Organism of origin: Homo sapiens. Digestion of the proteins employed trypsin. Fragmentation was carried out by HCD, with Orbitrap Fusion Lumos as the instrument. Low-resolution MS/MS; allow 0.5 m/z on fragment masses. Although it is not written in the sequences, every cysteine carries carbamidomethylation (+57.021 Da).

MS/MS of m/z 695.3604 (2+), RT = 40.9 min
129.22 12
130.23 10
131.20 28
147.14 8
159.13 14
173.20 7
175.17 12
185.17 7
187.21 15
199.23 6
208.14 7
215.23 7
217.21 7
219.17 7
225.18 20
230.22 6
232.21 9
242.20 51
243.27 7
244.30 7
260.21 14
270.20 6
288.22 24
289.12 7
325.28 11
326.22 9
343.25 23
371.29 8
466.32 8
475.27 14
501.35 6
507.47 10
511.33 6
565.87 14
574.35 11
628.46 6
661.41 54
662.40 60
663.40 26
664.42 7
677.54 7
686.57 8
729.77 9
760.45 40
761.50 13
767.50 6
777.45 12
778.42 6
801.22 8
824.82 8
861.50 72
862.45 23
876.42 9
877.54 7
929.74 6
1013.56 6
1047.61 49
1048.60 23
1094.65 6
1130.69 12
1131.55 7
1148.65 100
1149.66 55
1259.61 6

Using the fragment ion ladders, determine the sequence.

Precursor m/z 695.3604 at 2+ works out to 1388.706 Da neutral mass.

y ions, from the C-terminus, starting at water plus a proton (19.018):
y1 175.17: +156.15 = R
y2 232.21: +57.04 = G
y4 475.27: +243.06 = possibly D + K/Q, or E + N, or G + W, or R + S (order not shown)
y5 574.35: +99.08 = V
y6 661.41: +87.06 = S
y7 760.45: +99.04 = V
y8 861.50: +101.05 = T
y9 1047.61: +186.11 = W
y10 1148.65: +101.04 = T
Taking the last y ion from MH+ leaves 241.06 = possibly K/Q + L/I (order not shown)

Beginning at a proton (1.007), read the b ions from the N-terminus:
b2 242.20: +241.19 = possibly K/Q + L/I (order not shown)
b3 343.25: +101.05 = T

The steps fix <241.19>TWTVSV<243.06>GR, where a mass stands for residues that they leave open.

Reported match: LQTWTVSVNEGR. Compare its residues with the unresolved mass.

LQ weighs 241.143, for the gap of 241.19.
NE weighs 243.086, for the gap of 243.06.
Peptide mass: 1388.705 Da (calculated).

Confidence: 99%
Marked peaks: {"y10": 1148.65, "y8": 861.50, "y10 13C": 1149.66, "y6": 661.41, "b2": 242.20, "y9": 1047.61, "y7": 760.45, "b3": 343.25, "y9 13C": 1048.60, "y8 13C": 862.45, "b2-NH3": 225.18, "y10-H2O^2": 565.87, "y4": 475.27, "imm(W)": 159.13, "y7 13C": 761.50, "y10-H2O or a10": 1130.69, "y1": 175.17, "b3-H2O": 325.28, "y5": 574.35, "y2": 232.21, "precursor-H2O^2": 686.57, "y2-NH3": 215.23, "b4-H2O": 511.33, "y11-NH3": 1259.61, "a4": 501.35}